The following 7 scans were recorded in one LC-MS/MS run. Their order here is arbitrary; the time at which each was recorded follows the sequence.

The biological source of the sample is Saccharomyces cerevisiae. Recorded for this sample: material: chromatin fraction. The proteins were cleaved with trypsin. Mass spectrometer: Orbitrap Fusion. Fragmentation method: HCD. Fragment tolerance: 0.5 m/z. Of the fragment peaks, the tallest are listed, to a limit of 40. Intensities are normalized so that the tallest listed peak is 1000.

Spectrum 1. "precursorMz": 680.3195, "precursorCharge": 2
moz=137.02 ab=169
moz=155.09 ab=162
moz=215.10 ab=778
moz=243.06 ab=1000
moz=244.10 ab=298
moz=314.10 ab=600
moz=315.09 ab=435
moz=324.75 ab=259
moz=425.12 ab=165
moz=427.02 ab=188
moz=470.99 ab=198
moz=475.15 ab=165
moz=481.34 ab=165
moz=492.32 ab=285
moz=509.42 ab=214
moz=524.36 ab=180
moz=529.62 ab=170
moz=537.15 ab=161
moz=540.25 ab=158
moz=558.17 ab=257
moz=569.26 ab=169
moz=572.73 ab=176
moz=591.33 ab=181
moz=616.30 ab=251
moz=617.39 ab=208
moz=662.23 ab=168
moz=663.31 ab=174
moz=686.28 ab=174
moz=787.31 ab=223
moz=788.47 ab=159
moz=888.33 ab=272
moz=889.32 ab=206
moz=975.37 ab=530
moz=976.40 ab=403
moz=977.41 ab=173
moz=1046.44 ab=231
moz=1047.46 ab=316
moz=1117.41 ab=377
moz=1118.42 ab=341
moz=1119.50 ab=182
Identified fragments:
mz,ion
155.09,y1 +K[+8.0142]
558.17,y4 +DQC[+57.0215]
686.28,y5 +Q
787.31,y6 +T
888.33,y7 +T
975.37,y8 +S
1046.44,y9 +A
1117.41,y10 +A
243.06,b2 +IE
314.10,b3 +A
137.02,y1-H2O
425.12,y3-H2O
540.25,y4-H2O
215.10,a2
976.40,y8+i
Putative peptide: IEAASTTQDQC[+57.0215]K[+8.0142] 99%
RT: 14.9 min

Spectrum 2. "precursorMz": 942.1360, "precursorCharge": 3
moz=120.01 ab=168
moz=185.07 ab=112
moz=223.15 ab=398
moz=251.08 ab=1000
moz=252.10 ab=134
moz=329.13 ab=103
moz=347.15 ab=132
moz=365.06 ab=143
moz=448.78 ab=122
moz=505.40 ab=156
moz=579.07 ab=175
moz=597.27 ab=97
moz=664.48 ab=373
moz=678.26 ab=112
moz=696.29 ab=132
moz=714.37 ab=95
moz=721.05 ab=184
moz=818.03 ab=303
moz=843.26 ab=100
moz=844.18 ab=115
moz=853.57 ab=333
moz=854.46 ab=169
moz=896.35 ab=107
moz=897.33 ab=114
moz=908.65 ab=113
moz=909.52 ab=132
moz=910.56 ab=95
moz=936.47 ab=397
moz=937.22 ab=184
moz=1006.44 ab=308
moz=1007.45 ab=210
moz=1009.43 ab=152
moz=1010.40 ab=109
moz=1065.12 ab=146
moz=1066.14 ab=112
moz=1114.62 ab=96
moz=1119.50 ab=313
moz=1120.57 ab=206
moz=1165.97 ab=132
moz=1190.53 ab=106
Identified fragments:
mz,ion
185.07,y1 +R[+10.0083]
329.13,y3 +GS
714.37,y6 +EQQ
843.26,y7 +E
1006.44,y8 +Y
1119.50,y9 +I
1190.53,y10 +A
664.48,y11^2 +H
721.05,y12^2 +I
908.65,y15^2 +FLD
1065.12,y18^2 +AEL
1114.62,y19^2 +V
251.08,b2 +HL
365.06,b3 +N
597.27,b5 +MT
696.29,b6 +V
896.35,b8 +AE
448.78,b8^2
1009.43,b9 +L
505.40,b9^2
818.03,b14^2
853.57,b15^2 +A
347.15,b3-H2O
678.26,b6-H2O
223.15,a2
579.07,b10^2 or b5-H2O
936.47,precursor-H2O^3
120.01,Imm-F
1007.45,y8+i
1010.40,b9+i
Putative peptide: HLNMTVAELFLDIHAIYEEQQGSR[+10.0083] 99%
RT: 72.3 min

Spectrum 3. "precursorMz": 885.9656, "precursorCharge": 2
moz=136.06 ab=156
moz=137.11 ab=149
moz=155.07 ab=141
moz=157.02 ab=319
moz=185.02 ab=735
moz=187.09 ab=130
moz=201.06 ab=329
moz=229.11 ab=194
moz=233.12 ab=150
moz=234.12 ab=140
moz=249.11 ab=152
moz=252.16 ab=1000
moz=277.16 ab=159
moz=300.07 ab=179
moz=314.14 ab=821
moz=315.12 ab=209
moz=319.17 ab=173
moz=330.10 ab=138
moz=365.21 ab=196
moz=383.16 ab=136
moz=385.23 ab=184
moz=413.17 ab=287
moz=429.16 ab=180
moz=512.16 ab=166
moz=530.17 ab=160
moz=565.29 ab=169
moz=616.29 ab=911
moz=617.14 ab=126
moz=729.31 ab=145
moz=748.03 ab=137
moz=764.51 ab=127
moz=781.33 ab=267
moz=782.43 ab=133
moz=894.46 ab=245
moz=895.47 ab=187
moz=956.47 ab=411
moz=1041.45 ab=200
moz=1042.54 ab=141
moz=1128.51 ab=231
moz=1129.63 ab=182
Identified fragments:
mz,ion
155.07,y1 +K[+8.0142]
252.16,y2 +P
365.21,y3 +I
565.29,y5 +AE
781.33,y7 +SE
894.46,y8 +L
1041.45,y9 +F
1128.51,y10 +S
729.31,y13^2 +VET
185.02,b2 +IA
314.14,b3 +E
413.17,b4 +V
157.02,a2
385.23,a4
782.43,y7+i
1042.54,y9+i
1129.63,y10+i
Putative peptide: IAEVETSFLSEAEIPK[+8.0142] 99%
RT: 58.7 min

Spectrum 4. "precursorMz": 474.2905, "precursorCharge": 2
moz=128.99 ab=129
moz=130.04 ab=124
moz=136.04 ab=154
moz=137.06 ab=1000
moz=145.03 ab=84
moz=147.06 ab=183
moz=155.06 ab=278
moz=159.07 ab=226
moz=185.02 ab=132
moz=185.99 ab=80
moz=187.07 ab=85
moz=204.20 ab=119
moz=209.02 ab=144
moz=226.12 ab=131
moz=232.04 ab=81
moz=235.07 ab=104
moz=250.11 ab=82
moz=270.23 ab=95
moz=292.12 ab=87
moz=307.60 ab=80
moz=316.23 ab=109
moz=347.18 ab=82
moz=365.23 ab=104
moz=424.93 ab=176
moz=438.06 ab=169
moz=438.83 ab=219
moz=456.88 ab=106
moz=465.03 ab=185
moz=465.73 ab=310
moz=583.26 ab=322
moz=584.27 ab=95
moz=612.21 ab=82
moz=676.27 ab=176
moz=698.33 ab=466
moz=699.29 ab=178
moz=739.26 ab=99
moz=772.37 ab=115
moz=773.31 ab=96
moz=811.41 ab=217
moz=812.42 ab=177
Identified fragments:
mz,ion
155.06,y1 +K[+8.0142]
226.12,y2 +A
698.33,y6
811.41,y7 +I
250.11,b2 +K[+8.0142]I
137.06,y1-H2O
209.02,y2-NH3
465.73,precursor-H2O^2
699.29,y6+i
Putative peptide: K[+8.0142]ITEELAK[+8.0142] 99%
RT: 14.4 min

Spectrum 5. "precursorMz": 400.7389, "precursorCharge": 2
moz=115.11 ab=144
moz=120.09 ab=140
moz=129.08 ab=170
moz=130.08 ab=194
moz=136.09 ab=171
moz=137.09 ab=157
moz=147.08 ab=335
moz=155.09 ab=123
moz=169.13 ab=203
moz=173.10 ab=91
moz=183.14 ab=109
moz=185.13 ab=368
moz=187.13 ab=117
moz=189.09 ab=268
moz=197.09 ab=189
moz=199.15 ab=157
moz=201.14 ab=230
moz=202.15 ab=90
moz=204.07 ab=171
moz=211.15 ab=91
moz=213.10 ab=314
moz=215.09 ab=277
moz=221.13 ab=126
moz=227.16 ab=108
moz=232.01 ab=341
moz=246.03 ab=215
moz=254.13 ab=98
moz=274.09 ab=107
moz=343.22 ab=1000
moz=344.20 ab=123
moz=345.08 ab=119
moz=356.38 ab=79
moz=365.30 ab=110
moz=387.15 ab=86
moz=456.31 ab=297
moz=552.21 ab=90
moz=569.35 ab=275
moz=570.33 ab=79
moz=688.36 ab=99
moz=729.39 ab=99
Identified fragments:
mz,ion
147.08,y1 +K
246.03,y2 +V
343.22,y3 +P
456.31,y4 +L
569.35,y5 +L
729.39,y6 +C[+57.0215]
365.30,y6^2
232.01,b2 +AC[+57.0215]
345.08,b3 +L
129.08,y1-H2O
130.08,y1-NH3
204.07,a2
570.33,y5+i
Putative peptide: AC[+57.0215]LLPVK 99%
RT: 34.8 min

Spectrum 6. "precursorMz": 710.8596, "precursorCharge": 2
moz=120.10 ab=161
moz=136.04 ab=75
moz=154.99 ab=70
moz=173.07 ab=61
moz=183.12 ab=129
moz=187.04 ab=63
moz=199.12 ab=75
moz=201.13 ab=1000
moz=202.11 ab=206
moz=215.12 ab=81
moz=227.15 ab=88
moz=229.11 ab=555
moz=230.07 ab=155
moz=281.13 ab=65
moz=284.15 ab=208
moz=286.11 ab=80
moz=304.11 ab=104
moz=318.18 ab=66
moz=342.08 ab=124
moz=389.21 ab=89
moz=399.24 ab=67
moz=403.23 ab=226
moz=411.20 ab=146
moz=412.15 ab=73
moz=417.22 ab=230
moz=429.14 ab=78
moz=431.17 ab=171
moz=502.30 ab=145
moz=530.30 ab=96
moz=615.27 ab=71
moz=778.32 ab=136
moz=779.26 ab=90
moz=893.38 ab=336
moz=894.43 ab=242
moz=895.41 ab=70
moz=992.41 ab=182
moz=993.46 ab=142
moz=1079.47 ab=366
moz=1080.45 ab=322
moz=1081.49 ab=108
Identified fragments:
mz,ion
154.99,y1 +K[+8.0142]
286.11,y2 +M
399.24,y3 +I
615.27,y5 +TD
778.32,y6 +Y
893.38,y7 +D
992.41,y8 +V
1079.47,y9 +S
229.11,b2 +DI
342.08,b3 +L
429.14,b4 +S
411.20,b4-H2O
201.13,a2
136.04,Imm-Y
894.43,y7+i
993.46,y8+i
Putative peptide: DILSVDYTDIMK[+8.0142] 99%
RT: 67.1 min

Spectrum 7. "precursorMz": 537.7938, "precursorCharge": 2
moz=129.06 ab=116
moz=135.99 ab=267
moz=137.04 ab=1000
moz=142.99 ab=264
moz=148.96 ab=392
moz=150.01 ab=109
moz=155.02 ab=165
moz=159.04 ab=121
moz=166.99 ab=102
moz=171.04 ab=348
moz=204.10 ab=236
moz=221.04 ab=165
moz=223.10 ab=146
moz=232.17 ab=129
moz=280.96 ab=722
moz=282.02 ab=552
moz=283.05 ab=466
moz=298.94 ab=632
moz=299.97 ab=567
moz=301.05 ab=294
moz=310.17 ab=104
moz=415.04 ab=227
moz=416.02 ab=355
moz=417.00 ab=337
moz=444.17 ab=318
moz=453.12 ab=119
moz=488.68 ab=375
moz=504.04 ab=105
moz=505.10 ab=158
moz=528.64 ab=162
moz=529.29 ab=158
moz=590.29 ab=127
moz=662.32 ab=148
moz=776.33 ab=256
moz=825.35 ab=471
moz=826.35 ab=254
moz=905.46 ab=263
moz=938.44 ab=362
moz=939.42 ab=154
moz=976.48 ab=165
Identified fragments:
mz,ion
155.02,y1 +K[+8.0142]
662.32,y5
825.35,y6 +Y
938.44,y7 +L
137.04,y1-H2O
232.17,b2-H2O
528.64,precursor-H2O^2
135.99,Imm-Y
826.35,y6+i
939.42,y7+i
Putative peptide: K[+8.0142]LYSEYQK[+8.0142] 99%
RT: 13.9 min